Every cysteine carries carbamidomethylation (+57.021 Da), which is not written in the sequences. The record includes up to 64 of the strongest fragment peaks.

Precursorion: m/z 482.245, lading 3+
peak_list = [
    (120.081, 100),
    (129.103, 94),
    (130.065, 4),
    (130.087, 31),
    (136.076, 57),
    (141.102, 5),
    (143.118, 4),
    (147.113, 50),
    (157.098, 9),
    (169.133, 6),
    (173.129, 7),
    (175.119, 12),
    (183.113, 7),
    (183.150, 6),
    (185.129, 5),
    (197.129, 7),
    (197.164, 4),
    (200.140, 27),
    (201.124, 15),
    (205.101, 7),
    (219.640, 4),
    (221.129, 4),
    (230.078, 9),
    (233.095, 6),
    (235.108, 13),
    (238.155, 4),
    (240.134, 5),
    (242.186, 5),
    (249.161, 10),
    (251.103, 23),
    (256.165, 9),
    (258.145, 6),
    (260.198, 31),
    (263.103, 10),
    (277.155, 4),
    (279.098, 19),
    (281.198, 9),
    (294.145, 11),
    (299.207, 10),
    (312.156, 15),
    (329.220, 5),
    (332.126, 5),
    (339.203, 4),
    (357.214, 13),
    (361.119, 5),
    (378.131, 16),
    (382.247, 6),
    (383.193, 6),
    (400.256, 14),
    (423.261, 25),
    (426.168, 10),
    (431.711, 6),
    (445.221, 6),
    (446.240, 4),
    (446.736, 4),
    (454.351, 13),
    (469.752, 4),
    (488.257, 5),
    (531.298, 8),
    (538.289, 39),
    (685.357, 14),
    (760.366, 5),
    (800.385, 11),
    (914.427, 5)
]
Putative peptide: AKVTMNDFDYLK - 99%
Elemental formula: C65H101N15O20S; Source protein: RAC-beta serine/threonine-protein kinase (AKT2, P31751); Species: Homo sapiens; Neutral mass: 1443.713 Da; Order not fixed by the main ion series: A1-K2
Marked peaks: 147.113: y1, 260.198: y2, 423.261: y3, 538.289: y4, 685.357: y5, 800.385: y6, 914.427: y7, 200.140: b2, 299.207: b3, 400.256: b4, 531.298: b5, 760.366: b7, 129.103: y1-H2O, 130.087: y1-NH3, 242.186: y2-H2O, 183.113: b2-NH3, 281.198: b3-H2O, 141.102: b3-H2O²⁺, 382.247: b4-H2O, 445.221: b8-H2O²⁺, 173.129: VT-CO internal, 201.124: VT internal, 205.101: TM-CO internal, 230.078: ND internal, 233.095: TM internal, 235.108: DF-CO internal, 249.161: YL-CO internal, 251.103: DY-CO internal, 263.103: DF internal, 277.155: YL internal, 279.098: DY internal, 329.220: KVT internal, 361.119: MND internal, 378.131: DFD internal, 426.168: FDY internal, 120.081: imm. F, 136.076: imm. Y

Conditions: The analysed material came from Homo sapiens. The sample: strain: Panc-1; material: pancreatic ductal adenocarcinoma cells; treatment: pull-down with bait Flag-PAI-1; extract: anti-Flag immunoprecipitate. The sample was digested using trypsin. Measured on Q Exactive Plus (HCD).